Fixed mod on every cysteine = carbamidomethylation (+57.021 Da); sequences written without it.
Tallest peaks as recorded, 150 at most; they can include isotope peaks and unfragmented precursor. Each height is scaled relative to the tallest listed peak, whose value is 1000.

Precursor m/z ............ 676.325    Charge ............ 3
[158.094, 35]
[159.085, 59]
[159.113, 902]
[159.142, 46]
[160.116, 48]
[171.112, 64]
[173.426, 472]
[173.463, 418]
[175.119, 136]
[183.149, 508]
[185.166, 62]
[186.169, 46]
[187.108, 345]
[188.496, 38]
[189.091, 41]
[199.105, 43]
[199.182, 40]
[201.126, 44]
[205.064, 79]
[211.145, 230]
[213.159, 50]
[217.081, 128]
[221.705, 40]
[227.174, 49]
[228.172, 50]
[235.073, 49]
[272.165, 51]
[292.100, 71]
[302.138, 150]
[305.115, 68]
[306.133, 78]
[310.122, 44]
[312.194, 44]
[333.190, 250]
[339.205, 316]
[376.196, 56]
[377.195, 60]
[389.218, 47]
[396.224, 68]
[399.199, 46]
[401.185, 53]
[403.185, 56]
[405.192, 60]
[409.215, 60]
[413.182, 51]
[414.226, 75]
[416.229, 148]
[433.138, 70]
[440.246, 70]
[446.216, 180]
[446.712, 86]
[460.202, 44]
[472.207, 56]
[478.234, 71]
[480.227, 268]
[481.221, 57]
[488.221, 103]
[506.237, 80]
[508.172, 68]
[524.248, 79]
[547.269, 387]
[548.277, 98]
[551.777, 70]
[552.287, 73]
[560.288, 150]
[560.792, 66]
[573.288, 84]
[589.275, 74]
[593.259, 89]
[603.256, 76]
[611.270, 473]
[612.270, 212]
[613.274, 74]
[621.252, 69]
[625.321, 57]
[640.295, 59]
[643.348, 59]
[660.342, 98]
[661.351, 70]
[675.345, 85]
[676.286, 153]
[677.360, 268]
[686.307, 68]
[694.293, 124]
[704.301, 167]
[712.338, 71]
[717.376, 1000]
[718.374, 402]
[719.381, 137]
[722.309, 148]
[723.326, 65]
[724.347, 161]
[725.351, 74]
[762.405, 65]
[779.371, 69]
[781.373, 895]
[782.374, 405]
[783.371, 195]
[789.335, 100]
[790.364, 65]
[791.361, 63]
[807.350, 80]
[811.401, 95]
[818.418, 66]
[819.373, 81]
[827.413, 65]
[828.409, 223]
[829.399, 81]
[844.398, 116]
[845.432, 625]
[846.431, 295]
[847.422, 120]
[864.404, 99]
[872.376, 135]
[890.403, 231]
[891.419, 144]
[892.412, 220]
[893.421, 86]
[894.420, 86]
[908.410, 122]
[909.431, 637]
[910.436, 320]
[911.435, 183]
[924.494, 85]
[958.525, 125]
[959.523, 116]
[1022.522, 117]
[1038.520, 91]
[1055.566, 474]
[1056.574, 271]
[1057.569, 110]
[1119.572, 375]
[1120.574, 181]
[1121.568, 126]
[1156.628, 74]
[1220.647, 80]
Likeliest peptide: SVDTSM[+15.9949]GLTPLQGLMM[+15.9949]GTR
Confidence: 98%
Next best: none
Calculated mass: 2025.9533 Da; Backbone bonds with an ion: 13 of 18; Protein's organism: Fusobacterium nucleatum; Neutral mass: 2025.953 Da
Explained peaks:
| m/z | ion |
|---|---|
| 717.376 | y7-64 |
| 159.113 | a2 |
| 781.373 | y7 |
| 909.431 | y8 |
| 845.432 | y8-64 |
| 1055.566 | y10-64 |
| 611.270 | y5 |
| 782.374 | y7 13C |
| 718.374 | y7-64 13C |
| 547.269 | y5-64 |
| 1119.572 | y10 |
| 187.108 | b2 |
| 910.436 | y8 13C |
| 339.205 | int(PLQ) |
| 846.431 | y8-64 13C |
| 1056.574 | y10-64 13C |
| 480.227 | y4 |
| 333.190 | y3 |
| 890.403 | b9-18 |
| 892.412 | y8-17 |
| 612.270 | y5 13C |
| 783.371 | y7 13C2 |
| 911.435 | y8 13C2 |
| 1120.574 | y10 13C |
| 446.216 | y8-18(2+) |
| 724.347 | y6 |
| 302.138 | b3 |
| 560.288 | y10(2+) |
| 416.229 | y4-64 |
| 891.419 | y8-18 |
| 719.381 | y7-64 13C2 |
| 175.119 | y1 |
| 1121.568 | y10 13C2 |
| 958.525 | y9-64 |
| 908.410 | b9 |
| 1022.522 | y9 |
| 959.523 | y9-64 13C |
| 1057.569 | y10-64 13C2 |
| 789.335 | b8-18 |
| 548.277 | y5-64 13C |
| 593.259 | y5-18 |
| 446.712 | y8-17(2+) |
| 893.421 | y8-17 13C |
| 894.420 | y8-17 13C2 |
| 807.350 | b8 |
| 306.133 | y5(2+) |
| 613.274 | y5 13C2 |
| 1156.628 | y11-64 |
| 725.351 | y6 13C |
| 292.100 | int(SM[+15.9949]G) |
| 551.777 | y10-17(2+) |
| 396.224 | int(PLQG) |
| 560.792 | y10(2+) 13C |
| 472.207 | b5-18 |
| 403.185 | b4 |
| 160.116 | a2 13C |
| 312.194 | int(LTP) |
| 158.094 | y1-17 |

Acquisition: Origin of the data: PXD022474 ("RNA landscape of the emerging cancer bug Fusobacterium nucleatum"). The sample was sourced from Fusobacterium nucleatum subsp. nucleatum ATCC 23726. Proteins alkylated, acetone precipitated and trypsin digested; peptides desalted and analysed by nano LC-MS/MS on an Orbitrap Fusion with PicoView ion source. The proteins underwent trypsin digestion. These are HCD spectra acquired on Orbitrap Fusion.